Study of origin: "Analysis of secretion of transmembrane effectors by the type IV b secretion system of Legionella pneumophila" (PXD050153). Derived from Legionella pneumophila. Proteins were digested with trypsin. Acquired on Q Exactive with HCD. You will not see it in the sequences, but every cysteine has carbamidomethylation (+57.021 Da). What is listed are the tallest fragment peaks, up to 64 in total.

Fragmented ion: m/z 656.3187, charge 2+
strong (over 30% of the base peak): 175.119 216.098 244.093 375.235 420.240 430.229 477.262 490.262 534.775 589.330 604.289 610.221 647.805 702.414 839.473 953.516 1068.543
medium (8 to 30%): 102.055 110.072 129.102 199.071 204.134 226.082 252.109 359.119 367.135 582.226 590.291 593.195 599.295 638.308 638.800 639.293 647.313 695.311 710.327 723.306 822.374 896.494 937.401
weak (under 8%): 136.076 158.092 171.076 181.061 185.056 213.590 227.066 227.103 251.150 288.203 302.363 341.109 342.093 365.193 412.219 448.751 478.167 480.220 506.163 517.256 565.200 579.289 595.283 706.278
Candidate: NEDGGHIVDSLR
Match confidence: 99%
PTMs: none
Formula: C53H86N18O21
Calculated monoisotopic mass: 1310.6215 Da
Share of listed intensity explained: 79%
Identified fragments:
m/z 102.055: Imm-E
m/z 110.072: Imm-H
m/z 158.092: y1-NH3
m/z 175.119: y1
m/z 216.098: a2
m/z 226.082: b2-H2O
m/z 227.066: b2-NH3
m/z 244.093: b2
m/z 251.150: int HI
m/z 252.109: int GGH
m/z 288.203: y2
m/z 341.109: b3-H2O
m/z 342.093: b3-NH3
m/z 359.119: b3
m/z 365.193: int GGHI
m/z 367.135: int DGGH
m/z 375.235: y3
m/z 420.240: y7++
m/z 448.751: y8++
m/z 477.262: y9++
m/z 490.262: y4
m/z 534.775: y10++
m/z 582.226: a6
m/z 589.330: y5
m/z 590.291: y11-H2O++
m/z 593.195: b6-NH3
m/z 599.295: y11++
m/z 610.221: b6
m/z 647.313: parent-H2O++
m/z 647.805: parent-NH3++
m/z 695.311: a7
m/z 702.414: y6
m/z 706.278: b7-NH3
m/z 723.306: b7
m/z 822.374: b8
m/z 839.473: y7
m/z 896.494: y8
m/z 937.401: b9
m/z 953.516: y9
m/z 1068.543: y10